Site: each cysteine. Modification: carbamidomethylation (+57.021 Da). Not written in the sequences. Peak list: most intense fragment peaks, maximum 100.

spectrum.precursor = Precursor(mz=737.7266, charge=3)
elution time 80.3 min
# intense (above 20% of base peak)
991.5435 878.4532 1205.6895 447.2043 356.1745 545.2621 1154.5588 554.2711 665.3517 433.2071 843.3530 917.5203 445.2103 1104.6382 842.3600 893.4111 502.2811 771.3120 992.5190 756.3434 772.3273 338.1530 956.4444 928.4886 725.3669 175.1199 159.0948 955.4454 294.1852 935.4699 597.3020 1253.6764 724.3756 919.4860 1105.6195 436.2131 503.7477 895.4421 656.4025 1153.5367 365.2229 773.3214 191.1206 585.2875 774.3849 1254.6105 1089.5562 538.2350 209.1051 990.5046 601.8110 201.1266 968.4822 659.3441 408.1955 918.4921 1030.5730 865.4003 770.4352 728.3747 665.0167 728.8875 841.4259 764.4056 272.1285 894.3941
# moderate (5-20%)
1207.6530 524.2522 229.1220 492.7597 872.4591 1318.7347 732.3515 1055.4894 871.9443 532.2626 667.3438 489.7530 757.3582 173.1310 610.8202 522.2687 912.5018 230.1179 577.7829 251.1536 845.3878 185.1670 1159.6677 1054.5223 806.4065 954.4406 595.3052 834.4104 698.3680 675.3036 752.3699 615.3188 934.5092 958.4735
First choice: FAHIDGDHLTLLNVYHAFK
Estimated probability: 99%
Could also be: none found
Chemical formula: C104H151N27O27
Theoretical neutral mass: 2210.1273 Da
Precursor error: +13.9 ppm
Share of listed intensity explained: 39%
Backbone bonds with an ion: 14 of 18
Protein's organism: Homo sapiens
Measured neutral mass: 2210.158 Da
Residues whose order the peaks leave open: F1-A2, D5-D7, F18-K19
Peak assignments: 191.1206 (a2) | 294.1852 (y2) | 356.1745 (b3) | 365.2229 (y3) | 447.2043 (b8++) | 502.2811 (y4) | 503.7477 (b9++) | 545.2621 (b10-H2O++) | 554.2711 (b10++) | 601.8110 (b11-H2O++) | 610.8202 (b11++) | 665.0167 (y17+++) | 665.3517 (y5) | 667.3438 (b12++) | 724.3756 (b13++) | 756.3434 (b7) | 764.4056 (y6) | 865.4003 (a8) | 871.9443 (y15++) | 878.4532 (y7) | 893.4111 (b8) | 919.4860 (y16-H2O++) | 928.4886 (y16++) | 991.5435 (y8) | 1104.6382 (y9) | 1205.6895 (y10) | 1318.7347 (y11)

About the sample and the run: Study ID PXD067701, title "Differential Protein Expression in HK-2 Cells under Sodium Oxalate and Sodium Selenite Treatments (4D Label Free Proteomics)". Source organism: Homo sapiens. Digestion was done with trypsin. Measured on Q Exactive (HCD).